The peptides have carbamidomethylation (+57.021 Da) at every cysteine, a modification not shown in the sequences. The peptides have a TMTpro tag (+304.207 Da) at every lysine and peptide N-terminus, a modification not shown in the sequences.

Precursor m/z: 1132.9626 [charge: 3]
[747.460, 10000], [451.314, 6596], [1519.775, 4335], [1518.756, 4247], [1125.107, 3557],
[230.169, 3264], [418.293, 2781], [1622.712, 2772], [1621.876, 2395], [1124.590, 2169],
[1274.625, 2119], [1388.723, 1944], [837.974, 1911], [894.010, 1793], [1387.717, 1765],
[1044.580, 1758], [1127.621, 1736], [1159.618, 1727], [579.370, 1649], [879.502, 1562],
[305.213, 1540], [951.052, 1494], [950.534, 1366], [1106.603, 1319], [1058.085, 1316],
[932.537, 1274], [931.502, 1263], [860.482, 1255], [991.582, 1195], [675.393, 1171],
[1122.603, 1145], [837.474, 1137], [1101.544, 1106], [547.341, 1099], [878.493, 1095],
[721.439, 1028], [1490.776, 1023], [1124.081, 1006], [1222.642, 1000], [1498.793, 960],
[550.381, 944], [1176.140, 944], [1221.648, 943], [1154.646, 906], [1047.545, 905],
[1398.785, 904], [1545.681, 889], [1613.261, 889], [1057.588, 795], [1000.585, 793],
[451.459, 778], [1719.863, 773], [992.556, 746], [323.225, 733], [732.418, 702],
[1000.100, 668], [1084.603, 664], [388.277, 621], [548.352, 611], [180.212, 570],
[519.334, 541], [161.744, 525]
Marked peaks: 451.314 y1 +K; 550.381 y2 +V; 879.502 y5 +NTN; 1154.646 y7 +FQ; 418.293 b1 +L; 932.537 b6; 1047.545 b7 +D; 837.474 b10++ +KGH; 894.010 b11++ +I; 1000.100 b13++ +IV; 1057.588 b14++ +D; 747.460 y4-H2O; 950.534 y14-H2O++; 991.582 b13-NH3++; 305.213 whole tag; 837.974 b10++ 13C; 1058.085 b14++ 13C
Candidates, best first:
1) LGIQTDDKGHIIVDEFQNTNVK [90%]
PTMs: only the fixed ones
Chemical formula: C132[13C]21H249N33[15N]6O46
Precursor mass error: -6.2 ppm
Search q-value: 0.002
Neutral mass: 3395.866 Da
Apparently also in the isolation window: LEQGQAIDDLMPAQK/2 at m/z 1133.11, with 579.370 y2; 675.393 b3; 732.418 b4; 931.502 b6; 1106.603 y7; 1159.618 b8; 1387.717 b10; 1518.756 b11

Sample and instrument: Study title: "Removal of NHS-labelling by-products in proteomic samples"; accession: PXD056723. Organisms in this study: Homo sapiens and Bos taurus. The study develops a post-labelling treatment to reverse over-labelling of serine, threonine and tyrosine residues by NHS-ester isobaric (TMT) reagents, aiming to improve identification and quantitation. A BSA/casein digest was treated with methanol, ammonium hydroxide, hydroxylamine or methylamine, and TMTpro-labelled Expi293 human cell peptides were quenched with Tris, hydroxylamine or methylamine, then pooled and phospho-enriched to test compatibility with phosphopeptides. The sample: strain: Expi293; material: cell line tryptic peptides; treatment: Tris quench. For digestion, trypsin was used. The instrument in this experiment was Orbitrap Ascend; ions were fragmented by HCD.